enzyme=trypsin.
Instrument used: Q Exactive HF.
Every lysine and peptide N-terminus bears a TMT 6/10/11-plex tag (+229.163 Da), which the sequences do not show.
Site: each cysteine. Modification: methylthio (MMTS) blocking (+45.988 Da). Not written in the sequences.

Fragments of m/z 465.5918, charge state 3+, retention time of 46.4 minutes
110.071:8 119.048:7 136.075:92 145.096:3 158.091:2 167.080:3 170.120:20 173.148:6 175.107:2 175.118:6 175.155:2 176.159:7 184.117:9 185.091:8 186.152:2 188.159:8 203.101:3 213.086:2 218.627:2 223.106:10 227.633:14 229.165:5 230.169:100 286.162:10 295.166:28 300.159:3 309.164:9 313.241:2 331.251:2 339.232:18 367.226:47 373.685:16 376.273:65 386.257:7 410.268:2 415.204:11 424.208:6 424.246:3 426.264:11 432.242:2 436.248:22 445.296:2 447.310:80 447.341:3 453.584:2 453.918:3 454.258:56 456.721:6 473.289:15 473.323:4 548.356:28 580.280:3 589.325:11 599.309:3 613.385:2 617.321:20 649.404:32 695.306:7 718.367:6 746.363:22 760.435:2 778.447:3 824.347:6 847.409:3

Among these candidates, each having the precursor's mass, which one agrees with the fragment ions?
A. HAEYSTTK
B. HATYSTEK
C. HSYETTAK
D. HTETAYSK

Best fit: C
Number of matched b and y ions: 3 for A, 3 for B, 15 for C and 3 for D.

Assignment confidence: 99%
Assigned peaks: 376.273 (y1) | 447.310 (y2) | 548.356 (y3) | 649.404 (y4) | 778.447 (y5) | 367.226 (b1) | 184.117 (b1++) | 454.258 (b2) | 227.633 (b2++) | 617.321 (b3) | 309.164 (b3++) | 746.363 (b4) | 373.685 (b4++) | 847.409 (b5) | 424.208 (b5++) | 760.435 (y5-H2O) | 436.248 (b2-H2O) | 218.627 (b2-H2O++) | 599.309 (b3-H2O) | 300.159 (b3-H2O++) | 415.204 (b5-H2O++) | 339.232 (a1) | 426.264 (a2) | 589.325 (a3) | 718.367 (a4) | 175.107 (int(TT-CO)) | 185.091 (int(TT-H2O)) | 203.101 (int(TT)) | 110.071 (imm. H) | 136.075 (imm. Y) | 230.169 (intact tag)